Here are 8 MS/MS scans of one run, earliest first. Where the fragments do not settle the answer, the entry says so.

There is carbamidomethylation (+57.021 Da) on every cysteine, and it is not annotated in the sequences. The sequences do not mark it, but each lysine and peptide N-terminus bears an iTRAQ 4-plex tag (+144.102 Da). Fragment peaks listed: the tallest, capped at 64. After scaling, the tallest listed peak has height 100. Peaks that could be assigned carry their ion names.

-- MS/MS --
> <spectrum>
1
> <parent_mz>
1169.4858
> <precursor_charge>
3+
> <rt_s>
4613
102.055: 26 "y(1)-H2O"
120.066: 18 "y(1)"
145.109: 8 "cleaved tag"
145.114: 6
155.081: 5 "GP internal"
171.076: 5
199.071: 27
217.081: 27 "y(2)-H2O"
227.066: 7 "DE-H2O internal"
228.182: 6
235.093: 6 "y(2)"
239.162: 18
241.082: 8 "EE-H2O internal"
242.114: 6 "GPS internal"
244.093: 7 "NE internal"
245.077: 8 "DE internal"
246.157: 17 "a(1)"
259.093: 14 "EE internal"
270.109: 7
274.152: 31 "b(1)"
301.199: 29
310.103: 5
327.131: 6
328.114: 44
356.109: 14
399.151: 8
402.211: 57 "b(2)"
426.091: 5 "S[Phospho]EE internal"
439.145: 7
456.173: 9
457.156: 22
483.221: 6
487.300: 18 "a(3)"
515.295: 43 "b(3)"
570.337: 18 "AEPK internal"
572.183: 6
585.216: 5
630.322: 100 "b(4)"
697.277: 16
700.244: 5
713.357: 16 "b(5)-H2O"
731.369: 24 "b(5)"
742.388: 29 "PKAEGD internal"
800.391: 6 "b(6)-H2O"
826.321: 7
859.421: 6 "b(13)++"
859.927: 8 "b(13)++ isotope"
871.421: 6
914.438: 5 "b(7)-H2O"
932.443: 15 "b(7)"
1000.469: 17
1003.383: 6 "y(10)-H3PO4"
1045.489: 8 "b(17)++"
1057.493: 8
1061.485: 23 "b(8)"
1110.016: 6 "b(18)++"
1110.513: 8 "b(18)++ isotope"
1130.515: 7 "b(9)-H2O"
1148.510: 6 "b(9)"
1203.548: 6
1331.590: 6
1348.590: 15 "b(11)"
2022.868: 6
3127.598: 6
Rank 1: EQLDTSNESAEPKAEGDEEGPSGAS[Phospho]EEEDT picked at isotope +1
Estimated probability: 35%
Next best: EQLDTSNESAEPKAEGDEEGPS[Phospho]GASEEEDT picked at isotope +1 (30%); EQLDTSNESAEPKAEGDEEGPSGASEEEDT[Phospho] picked at isotope +1 (30%)
Localization is not certain.
From protein: Tripartite motif-containing protein 44 (Trim44, Q9QXA7)
Measured neutral mass: 3505.436 Da (M+1 peak)

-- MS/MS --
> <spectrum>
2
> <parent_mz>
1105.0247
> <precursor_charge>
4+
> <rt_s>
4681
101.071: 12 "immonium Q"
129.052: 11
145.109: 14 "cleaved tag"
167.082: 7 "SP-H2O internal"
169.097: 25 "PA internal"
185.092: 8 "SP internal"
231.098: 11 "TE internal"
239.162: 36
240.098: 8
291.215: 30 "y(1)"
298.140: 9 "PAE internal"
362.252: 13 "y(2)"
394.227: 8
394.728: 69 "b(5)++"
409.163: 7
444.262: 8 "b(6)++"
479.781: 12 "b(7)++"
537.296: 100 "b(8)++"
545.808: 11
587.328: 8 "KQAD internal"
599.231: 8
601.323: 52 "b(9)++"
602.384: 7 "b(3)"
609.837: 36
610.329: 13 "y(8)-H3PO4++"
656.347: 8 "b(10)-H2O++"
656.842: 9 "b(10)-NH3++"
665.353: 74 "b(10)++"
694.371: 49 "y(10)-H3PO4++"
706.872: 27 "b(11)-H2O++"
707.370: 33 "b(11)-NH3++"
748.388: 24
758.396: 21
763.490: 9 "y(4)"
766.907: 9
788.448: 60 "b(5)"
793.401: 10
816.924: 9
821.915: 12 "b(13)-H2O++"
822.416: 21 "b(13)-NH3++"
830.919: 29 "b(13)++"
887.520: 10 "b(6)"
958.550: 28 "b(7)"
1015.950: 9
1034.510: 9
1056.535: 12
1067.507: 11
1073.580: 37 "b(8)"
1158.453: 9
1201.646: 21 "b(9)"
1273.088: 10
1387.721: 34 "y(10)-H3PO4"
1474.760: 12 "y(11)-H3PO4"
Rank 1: GKQADVADQQTTELPAENGETENQSPAS[Phospho]EEEKEAK picked at isotope +2
Estimated probability: 90%
Next best: none in contention
Modified residues: phosphorylation on S28
Explained intensity: 77%
From protein: Non-histone chromosomal protein HMG-14 (Hmgn1, P18608)
Measured neutral mass: 4416.070 Da (M+2 peak)

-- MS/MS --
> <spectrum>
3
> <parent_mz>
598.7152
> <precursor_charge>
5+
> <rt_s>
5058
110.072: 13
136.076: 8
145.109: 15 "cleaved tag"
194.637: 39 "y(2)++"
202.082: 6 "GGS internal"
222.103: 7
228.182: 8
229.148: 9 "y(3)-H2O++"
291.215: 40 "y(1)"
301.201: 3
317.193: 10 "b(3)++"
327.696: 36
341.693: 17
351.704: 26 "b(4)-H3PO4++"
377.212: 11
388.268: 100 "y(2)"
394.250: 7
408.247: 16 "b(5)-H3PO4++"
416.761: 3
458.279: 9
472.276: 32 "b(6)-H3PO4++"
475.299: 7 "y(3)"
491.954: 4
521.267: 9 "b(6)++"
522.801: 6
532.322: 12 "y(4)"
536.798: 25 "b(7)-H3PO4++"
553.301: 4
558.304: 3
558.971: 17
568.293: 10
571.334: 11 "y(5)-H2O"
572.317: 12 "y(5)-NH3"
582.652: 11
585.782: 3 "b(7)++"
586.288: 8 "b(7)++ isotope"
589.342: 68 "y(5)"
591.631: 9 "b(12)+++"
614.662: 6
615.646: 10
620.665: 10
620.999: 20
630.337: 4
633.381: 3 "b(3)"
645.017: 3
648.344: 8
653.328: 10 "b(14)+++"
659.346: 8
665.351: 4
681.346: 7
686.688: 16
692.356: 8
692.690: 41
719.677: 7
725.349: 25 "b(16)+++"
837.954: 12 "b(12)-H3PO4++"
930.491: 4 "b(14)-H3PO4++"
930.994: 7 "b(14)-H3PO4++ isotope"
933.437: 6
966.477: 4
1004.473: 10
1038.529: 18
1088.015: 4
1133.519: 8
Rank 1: SKES[Phospho]LQEAGKSDANTDLIGGSPK picked at isotope +1
Estimated probability: 85%
Next best: SKES[Phospho]LQEAGKSDAN[Deamidated]TDLIGGSPK (15%)
Either deamidation, or the instrument picked a heavier isotope.
Modified residues: phosphorylation on S4
Explained intensity: 58%
From protein: Monocarboxylate transporter 1 (Slc16a1, P53986)
Measured neutral mass: 2988.540 Da (M+1 peak)

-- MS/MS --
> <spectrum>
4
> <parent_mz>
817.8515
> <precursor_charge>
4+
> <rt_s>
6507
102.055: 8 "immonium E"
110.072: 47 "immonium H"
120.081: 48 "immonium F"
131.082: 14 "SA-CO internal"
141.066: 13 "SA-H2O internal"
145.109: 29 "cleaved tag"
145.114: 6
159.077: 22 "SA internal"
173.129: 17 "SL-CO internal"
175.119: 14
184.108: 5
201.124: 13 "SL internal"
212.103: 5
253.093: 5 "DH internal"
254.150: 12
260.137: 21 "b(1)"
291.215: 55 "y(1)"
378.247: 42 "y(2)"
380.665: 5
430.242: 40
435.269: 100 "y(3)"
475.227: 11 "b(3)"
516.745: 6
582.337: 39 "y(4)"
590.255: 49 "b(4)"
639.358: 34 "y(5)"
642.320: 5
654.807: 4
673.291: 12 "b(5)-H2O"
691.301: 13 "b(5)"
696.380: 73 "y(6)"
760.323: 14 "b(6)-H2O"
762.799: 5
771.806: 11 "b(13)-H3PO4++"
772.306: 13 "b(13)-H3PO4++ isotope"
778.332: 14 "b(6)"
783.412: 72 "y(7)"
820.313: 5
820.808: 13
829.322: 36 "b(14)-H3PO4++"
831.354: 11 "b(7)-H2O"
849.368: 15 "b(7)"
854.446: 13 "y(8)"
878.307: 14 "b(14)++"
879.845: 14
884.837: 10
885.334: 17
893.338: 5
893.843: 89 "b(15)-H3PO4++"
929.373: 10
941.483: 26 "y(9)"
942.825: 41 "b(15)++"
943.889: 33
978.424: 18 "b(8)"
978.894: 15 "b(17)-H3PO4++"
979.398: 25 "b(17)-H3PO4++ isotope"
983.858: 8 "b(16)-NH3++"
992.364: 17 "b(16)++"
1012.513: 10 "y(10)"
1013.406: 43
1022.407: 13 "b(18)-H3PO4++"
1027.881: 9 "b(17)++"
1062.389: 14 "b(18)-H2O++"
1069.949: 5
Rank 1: DSQDTSAEQS[Phospho]DHDDEVASLASASGGFGSK picked at isotope +2
Estimated probability: 99%
Next best: none in contention
Modified residues: phosphorylation on S10
Explained intensity: 82%
From protein: Enhancer of mRNA-decapping protein 4 (Edc4, Q3UJB9)
Measured neutral mass: 3267.377 Da (M+2 peak)

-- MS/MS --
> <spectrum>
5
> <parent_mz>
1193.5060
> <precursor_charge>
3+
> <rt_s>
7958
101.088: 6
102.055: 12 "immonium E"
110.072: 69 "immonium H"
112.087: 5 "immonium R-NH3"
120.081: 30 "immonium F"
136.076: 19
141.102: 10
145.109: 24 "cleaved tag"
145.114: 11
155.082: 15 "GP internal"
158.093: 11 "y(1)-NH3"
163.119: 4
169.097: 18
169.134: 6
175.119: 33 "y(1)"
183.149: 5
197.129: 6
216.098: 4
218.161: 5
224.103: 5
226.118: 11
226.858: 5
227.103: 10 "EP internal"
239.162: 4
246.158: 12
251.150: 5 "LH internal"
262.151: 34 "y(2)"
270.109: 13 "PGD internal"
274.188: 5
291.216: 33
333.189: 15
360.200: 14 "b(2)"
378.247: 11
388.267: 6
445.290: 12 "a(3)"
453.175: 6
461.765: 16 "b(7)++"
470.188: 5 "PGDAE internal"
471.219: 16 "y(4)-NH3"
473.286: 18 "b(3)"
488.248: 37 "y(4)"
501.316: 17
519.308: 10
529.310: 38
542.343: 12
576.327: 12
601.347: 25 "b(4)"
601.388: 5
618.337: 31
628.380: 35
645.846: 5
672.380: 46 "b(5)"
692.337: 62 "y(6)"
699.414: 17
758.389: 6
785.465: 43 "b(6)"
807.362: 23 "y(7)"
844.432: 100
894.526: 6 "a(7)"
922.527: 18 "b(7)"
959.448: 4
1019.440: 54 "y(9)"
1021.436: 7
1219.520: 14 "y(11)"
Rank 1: SQLQALHIGM[Oxidation]DS[Phospho]SSIGS[Phospho]GPGDAEPDDGFPESR picked at isotope +1
Estimated probability: 20%
Next best: SQLQALHIGM[Oxidation]DSS[Phospho]SIGS[Phospho]GPGDAEPDDGFPESR picked at isotope +1 (15%); SQLQALHIGM[Oxidation]DS[Phospho]S[Phospho]SIGSGPGDAEPDDGFPESR picked at isotope +1 (15%); SQLQALHIGM[Oxidation]DS[Phospho]SS[Phospho]IGSGPGDAEPDDGFPESR picked at isotope +1 (15%); none of these (35%)
Localization is not certain.
Measured neutral mass: 3577.496 Da (M+1 peak)

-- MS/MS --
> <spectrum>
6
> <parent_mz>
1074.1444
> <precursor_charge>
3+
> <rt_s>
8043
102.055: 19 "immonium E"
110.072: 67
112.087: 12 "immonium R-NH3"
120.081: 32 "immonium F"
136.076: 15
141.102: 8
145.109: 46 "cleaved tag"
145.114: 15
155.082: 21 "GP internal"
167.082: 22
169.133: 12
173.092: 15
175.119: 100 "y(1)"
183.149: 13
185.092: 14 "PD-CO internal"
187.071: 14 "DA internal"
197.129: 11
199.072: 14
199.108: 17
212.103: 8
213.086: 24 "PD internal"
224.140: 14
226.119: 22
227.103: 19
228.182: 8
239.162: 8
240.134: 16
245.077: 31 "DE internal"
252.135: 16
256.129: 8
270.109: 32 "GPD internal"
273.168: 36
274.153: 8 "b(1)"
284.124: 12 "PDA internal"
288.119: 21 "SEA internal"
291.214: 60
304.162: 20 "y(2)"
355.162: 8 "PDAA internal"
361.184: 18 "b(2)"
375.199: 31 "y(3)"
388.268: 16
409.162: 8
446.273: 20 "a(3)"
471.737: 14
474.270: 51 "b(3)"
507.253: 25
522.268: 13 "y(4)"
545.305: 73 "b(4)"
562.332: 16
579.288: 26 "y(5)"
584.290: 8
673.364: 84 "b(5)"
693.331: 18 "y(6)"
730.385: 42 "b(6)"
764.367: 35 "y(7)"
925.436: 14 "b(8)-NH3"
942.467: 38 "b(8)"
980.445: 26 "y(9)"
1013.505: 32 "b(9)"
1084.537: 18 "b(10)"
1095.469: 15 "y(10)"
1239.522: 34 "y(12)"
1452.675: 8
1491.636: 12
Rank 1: ESLAQGPDAAT[Phospho]ADELSSLGSDSEANGFAER picked at isotope +1
Estimated probability: 70%
Next best: ESLAQGPDAATADELS[Phospho]SLGSDSEANGFAER picked at isotope +1 (15%); ESLAQGPDAATADELSS[Phospho]LGSDSEANGFAER picked at isotope +1 (10%)
Localization is not certain.
From protein: TBC1 domain family member 10A (Tbc1d10a, P58802)
Measured neutral mass: 3219.411 Da (M+1 peak)

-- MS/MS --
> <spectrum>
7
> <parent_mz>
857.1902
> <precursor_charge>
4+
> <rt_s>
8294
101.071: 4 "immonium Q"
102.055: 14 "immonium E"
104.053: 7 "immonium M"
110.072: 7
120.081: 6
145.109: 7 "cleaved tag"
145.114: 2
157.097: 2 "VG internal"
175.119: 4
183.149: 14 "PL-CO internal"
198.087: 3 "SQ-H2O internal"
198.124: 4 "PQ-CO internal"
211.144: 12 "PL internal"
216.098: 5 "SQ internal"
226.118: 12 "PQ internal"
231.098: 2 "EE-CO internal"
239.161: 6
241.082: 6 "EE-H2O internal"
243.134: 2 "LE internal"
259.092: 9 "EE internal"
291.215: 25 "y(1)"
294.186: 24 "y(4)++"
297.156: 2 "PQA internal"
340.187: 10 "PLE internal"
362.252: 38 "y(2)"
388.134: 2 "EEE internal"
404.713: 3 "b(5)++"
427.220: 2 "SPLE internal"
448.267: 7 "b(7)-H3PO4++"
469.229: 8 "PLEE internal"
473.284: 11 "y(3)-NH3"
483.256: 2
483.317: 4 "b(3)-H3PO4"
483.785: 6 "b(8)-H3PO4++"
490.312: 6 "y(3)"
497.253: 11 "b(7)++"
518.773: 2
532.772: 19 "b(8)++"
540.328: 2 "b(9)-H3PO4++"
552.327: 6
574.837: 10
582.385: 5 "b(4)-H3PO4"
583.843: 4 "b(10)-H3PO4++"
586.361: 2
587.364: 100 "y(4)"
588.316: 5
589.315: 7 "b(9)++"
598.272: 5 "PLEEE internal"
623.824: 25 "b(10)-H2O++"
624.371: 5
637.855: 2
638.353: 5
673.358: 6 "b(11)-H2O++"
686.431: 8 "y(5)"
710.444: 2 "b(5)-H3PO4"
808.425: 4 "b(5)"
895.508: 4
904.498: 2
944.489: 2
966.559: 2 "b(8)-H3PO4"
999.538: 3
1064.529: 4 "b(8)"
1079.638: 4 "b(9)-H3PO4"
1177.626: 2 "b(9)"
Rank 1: RLS[Phospho]VQGQAISVVGSQSTMSPLEEEVPQAK picked at isotope +2
Estimated probability: 80%
Next best: RLS[Phospho]VQGQAISVVGSQ[Deamidated]STMSPLEEEVPQAK picked at isotope +1 (10%)
Either deamidation, or the instrument picked a heavier isotope.
From protein: Symplekin (Sympk, Q80X82)
Measured neutral mass: 3424.732 Da (M+2 peak)

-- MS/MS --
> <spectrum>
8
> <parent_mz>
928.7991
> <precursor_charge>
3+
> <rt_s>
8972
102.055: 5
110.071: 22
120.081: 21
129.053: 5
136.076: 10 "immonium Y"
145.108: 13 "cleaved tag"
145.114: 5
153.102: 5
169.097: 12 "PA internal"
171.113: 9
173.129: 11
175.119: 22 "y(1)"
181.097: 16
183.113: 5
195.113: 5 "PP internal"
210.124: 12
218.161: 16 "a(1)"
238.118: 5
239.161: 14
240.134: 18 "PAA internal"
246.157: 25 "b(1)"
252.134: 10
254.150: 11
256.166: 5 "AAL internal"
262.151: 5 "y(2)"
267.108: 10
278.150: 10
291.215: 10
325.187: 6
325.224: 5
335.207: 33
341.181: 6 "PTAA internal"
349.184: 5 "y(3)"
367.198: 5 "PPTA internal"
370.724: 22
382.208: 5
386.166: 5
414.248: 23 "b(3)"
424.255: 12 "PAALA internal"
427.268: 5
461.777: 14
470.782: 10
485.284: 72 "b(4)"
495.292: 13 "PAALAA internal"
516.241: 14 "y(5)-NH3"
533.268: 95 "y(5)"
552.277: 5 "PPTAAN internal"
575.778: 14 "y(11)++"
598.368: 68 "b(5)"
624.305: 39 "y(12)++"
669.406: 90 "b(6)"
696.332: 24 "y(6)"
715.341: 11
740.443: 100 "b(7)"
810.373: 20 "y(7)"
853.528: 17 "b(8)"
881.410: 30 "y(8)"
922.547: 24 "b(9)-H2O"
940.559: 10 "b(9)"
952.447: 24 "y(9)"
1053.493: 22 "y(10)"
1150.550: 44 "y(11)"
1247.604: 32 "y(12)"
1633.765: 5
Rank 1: TPAALAALSLTGSGT[Phospho]PPTAANYPSSSR picked at isotope +1
Estimated probability: 45%
Next best: TPAALAALSLT[Phospho]GSGTPPTAANYPSSSR picked at isotope +1 (25%); TPAALAALSLTGS[Phospho]GTPPTAANYPSSSR picked at isotope +1 (20%)
Localization is not certain.
From protein: Serine/arginine repetitive matrix protein 2 (Srrm2, Q8BTI8)
Measured neutral mass: 2783.375 Da (M+1 peak)

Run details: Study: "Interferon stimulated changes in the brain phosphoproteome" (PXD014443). The sample is from Mus musculus. Sample details: material: primary astrocytes; extract: singly phosphorylated peptides; fraction: 2. Digestion protease: trypsin. The spectra were recorded on Q Exactive.